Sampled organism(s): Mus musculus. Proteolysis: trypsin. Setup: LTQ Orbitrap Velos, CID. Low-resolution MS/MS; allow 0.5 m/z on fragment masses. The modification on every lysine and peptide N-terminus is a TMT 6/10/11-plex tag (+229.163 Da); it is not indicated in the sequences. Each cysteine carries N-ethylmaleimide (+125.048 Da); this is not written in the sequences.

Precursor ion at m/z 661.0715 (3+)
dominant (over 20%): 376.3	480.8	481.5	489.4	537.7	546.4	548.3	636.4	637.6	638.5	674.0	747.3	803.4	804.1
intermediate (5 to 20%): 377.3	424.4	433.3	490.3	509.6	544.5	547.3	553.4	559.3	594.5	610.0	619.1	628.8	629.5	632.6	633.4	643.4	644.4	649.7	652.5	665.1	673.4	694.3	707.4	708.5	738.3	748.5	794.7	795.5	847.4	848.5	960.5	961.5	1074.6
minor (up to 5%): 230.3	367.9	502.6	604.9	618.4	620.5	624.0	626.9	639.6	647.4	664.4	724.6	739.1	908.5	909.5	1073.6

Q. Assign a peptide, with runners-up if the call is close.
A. YPFPILINSAFLK
Confidence: 0.99

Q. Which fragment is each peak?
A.
  376.3 y1
  489.4 y2
  636.4 y3
  707.4 y4
  908.5 y6
  847.4 b5
  960.5 b6
  480.8 b6++
  1073.6 b7
  537.7 b7++
  594.5 b8++
  747.3 b11++
  803.4 b12++
  618.4 y3-H2O
  673.4 b10++ or y10++
  794.7 y5 or b12-H2O++
  377.3 y1 isotope
  708.5 y4 isotope
  848.5 b5 isotope

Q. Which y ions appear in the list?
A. y1, y2, y3, y4 and y6.

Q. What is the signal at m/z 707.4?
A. The identity of the m/z 707.4 peak is y4: the last 4 residues (AFLK), charge 1+.

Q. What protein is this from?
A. Integrator complex subunit 7 (Ints7, Q7TQK1), residues 55 to 67.

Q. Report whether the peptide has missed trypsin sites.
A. It has none.